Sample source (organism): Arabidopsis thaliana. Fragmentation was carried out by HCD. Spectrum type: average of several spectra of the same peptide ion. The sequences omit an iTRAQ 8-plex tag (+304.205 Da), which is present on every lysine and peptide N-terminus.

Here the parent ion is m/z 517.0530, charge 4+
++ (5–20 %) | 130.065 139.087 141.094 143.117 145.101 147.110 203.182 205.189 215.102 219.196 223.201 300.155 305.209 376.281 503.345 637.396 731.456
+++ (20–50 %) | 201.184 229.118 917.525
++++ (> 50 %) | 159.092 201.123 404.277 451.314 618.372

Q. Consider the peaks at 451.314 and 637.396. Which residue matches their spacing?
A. With a residue mass of 186.079, tryptophan (W) matches the gap of 186.082.

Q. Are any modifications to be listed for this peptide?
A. No, none to report.

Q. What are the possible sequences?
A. VVDLADIVANNWK - 99%

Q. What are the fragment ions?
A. 159.092 is imm W, 201.123 is int(DL-CO), 215.102 is int(VD), 229.118 is int(DL), 300.155 is int(DLA), 305.209 is cleaved tag, 376.281 is a1, 404.277 is b1, 451.314 is y1, 503.345 is b2, 618.372 is b3, 637.396 is y2, 731.456 is b4, 917.525 is b6

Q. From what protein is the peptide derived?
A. Glyceraldehyde-3-phosphate dehydrogenase GAPA1, chloroplastic (GAPA1, P25856), residues 384 to 396; number of other genes with the same peptide: 1.

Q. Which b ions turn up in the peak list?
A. b1, b2, b3, b4 and b6.

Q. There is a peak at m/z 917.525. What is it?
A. The ion observed at m/z 917.525 is b6. It represents the first 6 residues (VVDLAD), charge 1+.